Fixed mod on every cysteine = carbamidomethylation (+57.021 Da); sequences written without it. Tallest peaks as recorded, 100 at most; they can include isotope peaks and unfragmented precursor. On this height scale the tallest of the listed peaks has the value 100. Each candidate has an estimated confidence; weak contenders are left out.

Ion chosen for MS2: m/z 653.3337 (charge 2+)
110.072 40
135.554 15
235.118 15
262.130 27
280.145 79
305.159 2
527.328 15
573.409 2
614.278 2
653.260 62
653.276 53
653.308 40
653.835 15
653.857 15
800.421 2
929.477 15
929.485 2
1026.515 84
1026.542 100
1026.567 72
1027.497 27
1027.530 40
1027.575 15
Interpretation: AAHPEWSPAAIR (confidence 0.90)
Elemental formula: C59H88N18O16; Theoretical neutral mass: 1304.6626 Da; Precursor mass error: -7.4 ppm; Cleavages seen: 4 of 11; Stretches of unproven order: A1-H3, W6-S7, P8-R12
Peak annotations: 110.072 imm H, 235.118 internal-HP, 262.130 b3-H2O, 280.145 b3, 527.328 y5, 800.421 y7, 929.485 y8, 1026.542 y9, 1027.530 y9 iso1

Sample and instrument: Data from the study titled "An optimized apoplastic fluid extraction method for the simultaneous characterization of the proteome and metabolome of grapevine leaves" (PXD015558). The material is from Vitis vinifera. Sample details: material: leaf apoplastic fluid; extract: apoplastic proteins, methanol/ammonium acetate precipitated, in-gel trypsin digest. Proteolysis was carried out with trypsin. Which instrument? TripleTOF 6600.